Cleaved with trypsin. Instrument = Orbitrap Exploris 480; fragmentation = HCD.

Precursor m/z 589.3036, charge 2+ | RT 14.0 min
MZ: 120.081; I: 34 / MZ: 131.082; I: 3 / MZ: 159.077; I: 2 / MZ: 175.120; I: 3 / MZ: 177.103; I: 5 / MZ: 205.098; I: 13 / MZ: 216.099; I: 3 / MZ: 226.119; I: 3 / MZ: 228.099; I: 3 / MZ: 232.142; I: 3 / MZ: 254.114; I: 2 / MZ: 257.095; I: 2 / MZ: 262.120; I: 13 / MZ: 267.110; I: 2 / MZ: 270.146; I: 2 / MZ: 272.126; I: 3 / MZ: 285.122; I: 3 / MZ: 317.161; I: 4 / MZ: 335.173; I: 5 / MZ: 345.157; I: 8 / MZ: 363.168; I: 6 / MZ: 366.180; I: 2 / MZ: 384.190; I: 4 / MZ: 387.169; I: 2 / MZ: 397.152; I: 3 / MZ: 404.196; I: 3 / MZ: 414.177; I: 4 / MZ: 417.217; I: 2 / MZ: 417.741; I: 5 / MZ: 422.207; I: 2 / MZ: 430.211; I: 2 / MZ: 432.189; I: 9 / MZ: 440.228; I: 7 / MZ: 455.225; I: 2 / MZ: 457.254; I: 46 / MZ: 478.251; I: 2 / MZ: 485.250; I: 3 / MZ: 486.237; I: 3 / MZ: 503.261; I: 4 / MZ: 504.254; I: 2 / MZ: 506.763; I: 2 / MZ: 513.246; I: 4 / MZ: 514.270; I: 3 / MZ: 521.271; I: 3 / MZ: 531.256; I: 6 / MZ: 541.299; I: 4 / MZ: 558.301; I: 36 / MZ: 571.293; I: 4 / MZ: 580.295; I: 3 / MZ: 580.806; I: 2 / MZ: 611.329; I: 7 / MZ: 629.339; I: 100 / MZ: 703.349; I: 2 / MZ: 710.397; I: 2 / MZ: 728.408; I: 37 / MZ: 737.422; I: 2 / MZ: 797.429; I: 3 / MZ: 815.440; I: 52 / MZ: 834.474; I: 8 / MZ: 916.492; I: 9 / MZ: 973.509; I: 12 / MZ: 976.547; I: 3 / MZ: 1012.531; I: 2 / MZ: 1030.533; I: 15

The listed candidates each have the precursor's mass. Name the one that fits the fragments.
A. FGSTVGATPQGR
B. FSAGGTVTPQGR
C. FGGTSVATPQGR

C fits best. The b and y ion matches total 8 for A, 7 for B and 13 for C.

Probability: 0.99
Annotation: 175.12 is y1 +R; 232.14 is y2 +G; 457.25 is y4 +PQ; 558.30 is y5 +T; 629.34 is y6 +A; 728.41 is y7 +V; 815.44 is y8 +S; 916.49 is y9 +T; 973.51 is y10 +G; 1030.53 is y11 +G; 205.10 is b2 +FG; 262.12 is b3 +G; 363.17 is b4 +T; 440.23 is y4-NH3; 611.33 is y6-H2O; 710.40 is y7-H2O; 797.43 is y8-H2O; 478.25 is y10-H2O++; 506.76 is y11-H2O++; 345.16 is b4-H2O; 432.19 is b5-H2O; 531.26 is b6-H2O; 703.35 is b8-H2O; 177.10 is a2; 335.17 is a4; 580.30 is precursor-H2O++; 131.08 is GT-CO internal; 159.08 is GT internal; 216.10 is GGT internal; 226.12 is PQ internal; 270.15 is ATP internal; 384.19 is TPQG internal; 120.08 is Imm-F